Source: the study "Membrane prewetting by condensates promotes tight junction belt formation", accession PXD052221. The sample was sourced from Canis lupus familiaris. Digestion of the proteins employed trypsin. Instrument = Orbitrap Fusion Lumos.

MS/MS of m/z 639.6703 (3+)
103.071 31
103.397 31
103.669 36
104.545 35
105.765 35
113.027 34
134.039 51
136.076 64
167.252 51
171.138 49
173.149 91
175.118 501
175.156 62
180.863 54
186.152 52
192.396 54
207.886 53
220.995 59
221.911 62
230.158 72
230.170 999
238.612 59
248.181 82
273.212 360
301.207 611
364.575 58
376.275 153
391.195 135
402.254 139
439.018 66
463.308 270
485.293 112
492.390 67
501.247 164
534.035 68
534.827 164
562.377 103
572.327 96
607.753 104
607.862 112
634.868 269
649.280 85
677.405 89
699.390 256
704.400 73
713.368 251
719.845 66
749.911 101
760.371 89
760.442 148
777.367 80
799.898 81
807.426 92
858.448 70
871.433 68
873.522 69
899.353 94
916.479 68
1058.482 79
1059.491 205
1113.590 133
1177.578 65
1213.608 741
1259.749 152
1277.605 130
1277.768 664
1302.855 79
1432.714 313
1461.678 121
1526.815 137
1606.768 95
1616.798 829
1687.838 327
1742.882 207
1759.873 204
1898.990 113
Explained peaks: 175.12 is y1+ +R | 391.20 is y3+ +SE | 649.28 is y5+ +EE | 1432.71 is y10+ | 760.37 is y11++ +S | 1616.80 is y12+ +P | 301.21 is b1+ +(tmt)-A | 485.29 is b3+ +PS | 534.83 is b6++ +PEK(tmt) | 634.87 is b8++ +AE | 699.39 is b9++ +E | 1526.82 is b10+ +E | 807.43 is b11++ +S | 1742.88 is b12+ +E | 799.90 is y12-H2O++ | 273.21 is a1+ | 230.17 is tag ion
Candidates, best first:
#1 (tmt)-APSPEK(tmt)AEEESER (99%)
Mods: a TMT 6/10/11-plex tag on the N-terminus and a TMT 6/10/11-plex tag on K6
Formula: C75[13C]8H135N19[15N]2O30
Monoisotopic mass: 1915.9893 Da
Matched intensity: 44%
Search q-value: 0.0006
Protein match: Asparagine synthetase [glutamine-hydrolyzing] (ASNS, A0A8P0PR34)
Neutral mass: 1915.989 Da
Stretches of unproven order: P4-K6, A7-E8